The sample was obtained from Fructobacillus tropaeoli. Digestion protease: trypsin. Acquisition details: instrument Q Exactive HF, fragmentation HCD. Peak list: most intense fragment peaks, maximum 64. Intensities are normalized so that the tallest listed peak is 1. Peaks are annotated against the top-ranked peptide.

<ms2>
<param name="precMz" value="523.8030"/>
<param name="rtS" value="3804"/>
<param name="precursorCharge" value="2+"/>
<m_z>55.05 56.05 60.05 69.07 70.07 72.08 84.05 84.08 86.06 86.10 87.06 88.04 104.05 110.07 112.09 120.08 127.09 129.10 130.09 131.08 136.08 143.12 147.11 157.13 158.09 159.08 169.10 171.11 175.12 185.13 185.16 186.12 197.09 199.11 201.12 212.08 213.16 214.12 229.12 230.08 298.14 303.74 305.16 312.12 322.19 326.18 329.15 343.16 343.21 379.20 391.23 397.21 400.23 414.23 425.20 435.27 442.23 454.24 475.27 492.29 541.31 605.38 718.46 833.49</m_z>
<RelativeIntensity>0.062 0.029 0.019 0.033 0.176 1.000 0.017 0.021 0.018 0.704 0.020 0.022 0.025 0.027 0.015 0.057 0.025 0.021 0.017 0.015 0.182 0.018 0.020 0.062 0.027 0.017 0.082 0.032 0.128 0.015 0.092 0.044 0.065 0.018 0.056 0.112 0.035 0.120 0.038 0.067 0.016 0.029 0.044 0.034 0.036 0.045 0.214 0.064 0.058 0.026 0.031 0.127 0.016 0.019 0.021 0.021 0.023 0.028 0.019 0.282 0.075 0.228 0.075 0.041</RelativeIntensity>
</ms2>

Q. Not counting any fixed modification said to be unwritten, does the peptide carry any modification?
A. No, nothing to report.

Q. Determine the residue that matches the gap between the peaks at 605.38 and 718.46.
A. The difference is 113.08, which corresponds to leucine or isoleucine (L/I), residue mass 113.08.

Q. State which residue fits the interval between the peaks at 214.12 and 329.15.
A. That is a gap of 115.03, so it matches aspartate (D) (residue mass 115.03).

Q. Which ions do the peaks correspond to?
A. y1 at 175.12 | y2 at 322.19 | y3 at 435.27 | y4 at 492.29 | y5 at 605.38 | y6 at 718.46 | y7 at 833.49 | b2 at 214.12 | b3 at 329.15 | b4 at 442.23 | y1-NH3 at 158.09 | y2-NH3 at 305.16 | y4-NH3 at 475.27 | b2-NH3 at 197.09 | b3-NH3 at 312.12 | b4-NH3 at 425.20 | a2 at 186.12 | a4 at 414.23 | internal LG-CO at 143.12 | internal LG at 171.11 | internal DL-CO at 201.12 | internal DL at 229.12 | internal ND at 230.08 | internal NDL at 343.16 | imm. V at 72.08 | imm. L/I at 86.10 | imm. N at 87.06 | imm. D at 88.04 | imm. R-NH3 at 112.09 | imm. F at 120.08

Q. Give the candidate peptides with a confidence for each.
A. VNDLLGLFR, confident

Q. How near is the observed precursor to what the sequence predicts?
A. A theoretical m/z of 523.8033 puts the error at -0.6 ppm.

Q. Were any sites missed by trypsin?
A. Count: 0.

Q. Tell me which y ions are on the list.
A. y1, y2, y3, y4, y5, y6 and y7.